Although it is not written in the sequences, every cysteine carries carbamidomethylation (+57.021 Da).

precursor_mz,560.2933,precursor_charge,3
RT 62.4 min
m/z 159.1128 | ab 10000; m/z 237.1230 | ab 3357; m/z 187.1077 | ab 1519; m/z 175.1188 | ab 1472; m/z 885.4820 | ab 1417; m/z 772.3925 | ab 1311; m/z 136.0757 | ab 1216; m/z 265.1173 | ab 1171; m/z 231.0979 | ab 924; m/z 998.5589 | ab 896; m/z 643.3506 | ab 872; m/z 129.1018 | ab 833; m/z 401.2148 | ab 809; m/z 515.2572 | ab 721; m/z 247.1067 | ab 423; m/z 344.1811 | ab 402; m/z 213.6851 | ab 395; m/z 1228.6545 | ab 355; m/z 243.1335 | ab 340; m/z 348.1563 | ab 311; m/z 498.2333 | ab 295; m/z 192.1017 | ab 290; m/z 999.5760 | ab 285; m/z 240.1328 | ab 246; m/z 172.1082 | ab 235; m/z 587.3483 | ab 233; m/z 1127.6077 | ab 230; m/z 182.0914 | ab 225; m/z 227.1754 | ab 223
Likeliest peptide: SVTYTELLEKNPER
Probability: 0.99
Mods: none
Chemical formula: C73H119N19O26
Theoretical neutral mass: 1677.8574 Da
Cleavages seen: 10 of 13
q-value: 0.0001
Observed mass: 1677.858 Da
Order taken from the database: S1-V2, T3-Y4, P12-E13
Fragment ions: imm(Y) (136.08), a2 (159.11), y1 (175.12), b2 (187.11), internal LL (227.18), internal TE (231.10), internal TY-CO (237.12), internal EL (243.13), internal TY-H2O (247.11), internal TY (265.12), internal TEL (344.18), y3 (401.21), y4-NH3 (498.23), y4 (515.26), y5 (643.35), y6 (772.39), y7 (885.48), y8 (998.56), y9 (1127.61), y10 (1228.65)

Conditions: Sample source (organism): Microbacterium sp. LEw-1055. Experimental condition: strain: Viu22. The sample was digested using trypsin. The experiment used Q Exactive HF as its mass spectrometer.